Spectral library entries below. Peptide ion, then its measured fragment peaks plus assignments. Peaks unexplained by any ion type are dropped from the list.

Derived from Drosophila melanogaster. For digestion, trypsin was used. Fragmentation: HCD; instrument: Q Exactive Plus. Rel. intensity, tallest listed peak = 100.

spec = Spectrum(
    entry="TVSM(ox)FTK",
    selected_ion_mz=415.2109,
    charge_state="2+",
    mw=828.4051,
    masses=[60.045,72.082,74.061,84.082,120.081,129.103,130.087,147.113,173.129,201.124,235.075,248.161,395.229,406.203,565.299,629.297,728.364],
    heights=[2,41,10,6,3,10,3,5,100,17,2,2,5,4,15,29,2],
    assignment=["immonium S","immonium V","a1","immonium K-NH3","immonium F","y1-H2O","y1-NH3","y1","a2","b2","internal-SM(ox)","y2","y3","prec-H2O++","y5-CH4SO","y5","y6"]
)
Reliability: very high